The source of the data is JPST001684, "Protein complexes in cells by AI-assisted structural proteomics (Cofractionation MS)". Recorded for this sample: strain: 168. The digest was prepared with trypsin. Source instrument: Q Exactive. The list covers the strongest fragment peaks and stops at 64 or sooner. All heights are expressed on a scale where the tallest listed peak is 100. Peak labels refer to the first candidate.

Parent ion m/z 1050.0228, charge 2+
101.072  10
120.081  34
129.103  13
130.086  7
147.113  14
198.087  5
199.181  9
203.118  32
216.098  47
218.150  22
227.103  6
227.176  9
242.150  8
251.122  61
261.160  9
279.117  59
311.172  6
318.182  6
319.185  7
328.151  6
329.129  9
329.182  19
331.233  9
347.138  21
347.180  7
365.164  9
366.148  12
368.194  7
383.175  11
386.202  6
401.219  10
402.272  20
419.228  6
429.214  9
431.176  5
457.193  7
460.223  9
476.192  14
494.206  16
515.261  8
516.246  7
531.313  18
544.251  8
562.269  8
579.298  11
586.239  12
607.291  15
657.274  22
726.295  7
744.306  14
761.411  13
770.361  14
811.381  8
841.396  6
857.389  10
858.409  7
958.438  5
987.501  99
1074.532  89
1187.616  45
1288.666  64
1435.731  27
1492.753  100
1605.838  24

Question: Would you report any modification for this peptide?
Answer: No.

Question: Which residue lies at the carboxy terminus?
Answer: K (lysine).

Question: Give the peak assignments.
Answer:
- 147.113: y1 +K
- 218.150: y2 +A
- 331.233: y3 +I
- 402.272: y4 +A
- 531.313: y5 +E
- 761.411: y7 +TE
- 987.501: y9 +PE
- 1074.532: y10 +S
- 1187.616: y11 +L
- 1288.666: y12 +T
- 1435.731: y13 +F
- 1492.753: y14 +G
- 1605.838: y15 +L
- 279.117: b2 +FM
- 366.148: b3 +S
- 494.206: b4 +Q
- 607.291: b5 +L
- 811.381: b7 +GF
- 129.103: y1-H2O
- 130.086: y1-NH3
- 476.192: b4-H2O
- 251.122: a2
- 579.298: a5
- 198.087: int SQ-H2O
- 216.098: int SQ
- 227.103: int PE
- 242.150: int QL
- 311.172: int SQL-H2O
- 318.182: int LGF
- 328.151: int PET
- 329.129: int MSQ-H2O
- 329.182: int SQL
- 347.138: int MSQ
- 386.202: int SQLG
- 419.228: int LGFT
- 431.176: int TEEA
- 457.193: int PETE
- 460.223: int MSQL
- 586.239: int PETEE
- 657.274: int PETEEA
- 101.072: imm Q
- 120.081: imm F

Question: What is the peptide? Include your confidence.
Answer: FMSQLGFTLSPETEEAIAK
How sure: 0.99

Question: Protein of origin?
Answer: CCA-adding enzyme (cca, P42977), residues 164 to 182.

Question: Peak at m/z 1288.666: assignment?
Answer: The peak at m/z 1288.666 is assigned to y12, which represents the last 12 residues (TLSPETEEAIAK), charge 1+.

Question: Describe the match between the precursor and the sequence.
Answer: Calculated m/z 1050.0219 implies an error of +0.9 ppm.